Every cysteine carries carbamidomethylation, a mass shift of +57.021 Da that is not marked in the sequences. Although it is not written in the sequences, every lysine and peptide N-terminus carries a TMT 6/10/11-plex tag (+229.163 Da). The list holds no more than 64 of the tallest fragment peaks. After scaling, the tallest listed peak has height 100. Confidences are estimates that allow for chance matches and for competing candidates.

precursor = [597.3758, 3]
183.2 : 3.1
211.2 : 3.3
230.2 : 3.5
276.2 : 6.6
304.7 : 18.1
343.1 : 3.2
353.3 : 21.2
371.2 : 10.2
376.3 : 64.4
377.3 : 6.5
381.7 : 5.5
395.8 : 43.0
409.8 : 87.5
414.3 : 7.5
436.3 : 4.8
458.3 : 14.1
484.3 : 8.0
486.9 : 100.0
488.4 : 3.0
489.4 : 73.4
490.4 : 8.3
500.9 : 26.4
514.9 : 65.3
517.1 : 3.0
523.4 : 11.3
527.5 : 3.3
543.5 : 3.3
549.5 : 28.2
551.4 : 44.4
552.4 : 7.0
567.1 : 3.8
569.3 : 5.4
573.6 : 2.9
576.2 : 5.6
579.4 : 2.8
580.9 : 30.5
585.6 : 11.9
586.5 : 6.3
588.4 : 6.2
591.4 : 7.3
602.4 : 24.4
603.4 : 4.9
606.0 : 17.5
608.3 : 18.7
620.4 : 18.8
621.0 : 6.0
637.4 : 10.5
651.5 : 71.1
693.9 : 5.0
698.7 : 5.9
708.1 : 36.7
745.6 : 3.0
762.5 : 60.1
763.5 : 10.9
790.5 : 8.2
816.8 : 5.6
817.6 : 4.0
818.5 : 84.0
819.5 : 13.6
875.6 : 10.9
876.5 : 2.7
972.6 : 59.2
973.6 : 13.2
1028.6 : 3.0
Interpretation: ALHGPLPLCLLK - secure
PTMs: only the fixed ones; Chemical formula: C78[13C]8H146N18[15N]2O18S; Precursor mass error: +0.1 ppm; Intensity explained: 77%; Bonds covered: 10 of 11; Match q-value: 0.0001; From protein: Macrophage immunometabolism regulator (MACIR, Q96GV9); Protein positions: 148-159
Matched peaks: 276.2 b(3)(2+), 304.7 b(4)(2+), 353.3 b(5)(2+), 376.3 y(1), 377.3 y(1) isotope, 381.7 y(4)(2+), 409.8 b(6)(2+), 414.3 b(2), 458.3 b(7)(2+), 486.9 y(6)(2+), 489.4 y(2), 490.4 y(2) isotope, 514.9 b(8)(2+), 523.4 a(3), 543.5 y(7)(2+), 551.4 b(3), 552.4 b(3) isotope, 602.4 y(3), 603.4 y(3) isotope, 608.3 b(4), 620.4 y(9)(2+), 651.5 b(10)(2+), 708.1 b(11)(2+), 762.5 y(4), 763.5 y(4) isotope, 818.5 b(6), 819.5 b(6) isotope, 875.6 y(5), 876.5 y(5) isotope, 972.6 y(6), 973.6 y(6) isotope, 1028.6 b(8)

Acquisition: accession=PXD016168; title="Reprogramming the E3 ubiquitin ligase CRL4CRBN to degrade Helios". Taxonomy: Homo sapiens. Conditions of this sample: run type: fraction series; strain: Jurkat; material: cells; health: T-cell acute lymphoblastic leukemia cell line; time: 4 hours; tmt channels: vehicle (DMSO) x3, ALV1 1 µM, ALV2 1 µM; fraction: 6. The proteins had been digested by trypsin. Data were collected with CID fragmentation on Orbitrap Fusion Lumos. Fragments were measured at unit resolution, so match them within 0.5 m/z.